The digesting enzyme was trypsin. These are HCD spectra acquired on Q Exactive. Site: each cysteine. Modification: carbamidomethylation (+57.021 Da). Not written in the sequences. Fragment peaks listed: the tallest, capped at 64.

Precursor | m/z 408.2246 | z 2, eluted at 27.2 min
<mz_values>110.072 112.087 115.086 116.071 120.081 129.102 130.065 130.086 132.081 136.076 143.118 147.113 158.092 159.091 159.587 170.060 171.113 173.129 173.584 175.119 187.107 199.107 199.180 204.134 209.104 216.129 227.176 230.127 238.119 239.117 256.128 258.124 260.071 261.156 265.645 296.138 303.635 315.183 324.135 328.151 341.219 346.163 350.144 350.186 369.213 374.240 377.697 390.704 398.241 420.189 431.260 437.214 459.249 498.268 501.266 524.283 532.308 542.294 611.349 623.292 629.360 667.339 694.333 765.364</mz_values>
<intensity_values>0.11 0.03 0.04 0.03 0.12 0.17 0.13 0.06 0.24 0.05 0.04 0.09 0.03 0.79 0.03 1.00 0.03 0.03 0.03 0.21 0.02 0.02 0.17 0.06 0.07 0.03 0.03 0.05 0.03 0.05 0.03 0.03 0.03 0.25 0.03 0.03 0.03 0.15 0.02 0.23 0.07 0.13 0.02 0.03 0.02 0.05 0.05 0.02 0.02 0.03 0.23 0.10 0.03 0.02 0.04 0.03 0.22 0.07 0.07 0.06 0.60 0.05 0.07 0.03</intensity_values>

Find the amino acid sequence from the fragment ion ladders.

The precursor m/z of 408.2246 at charge 2+ translates to a neutral mass of 814.435 Da.

Here is the y series, read from the C-terminus and starting from water plus a proton (19.018):
y1 147.113: +128.095 = K
y2 204.134: +57.021 = G
y3 261.156: +57.022 = G
y4 374.240: +113.084 = L/I
y5 431.260: +57.020 = G
y6 532.308: +101.048 = T
y7 629.360: +97.052 = P
Last y -> MH+ (whole peptide): 186.08 = W

So the match is WPTGLGGK, and its mass works out to 814.434 Da. The ladders do not distinguish L from I.

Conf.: high, 99%
Annotation: immonium W (159.091); y7+ (629.360); y3+ (261.156); y5+ (431.260); y6+ (532.308); y1-H2O+ (129.102); y7++ (315.183); y1+ (147.113); y7-H2O+ (611.349); y2+ (204.134); y1-NH3+ (130.086); y4+ (374.240); internal-PTG (256.128); internal-PTG-H2O (238.119); internal-PTGL (369.213); y2-NH3+ (187.107)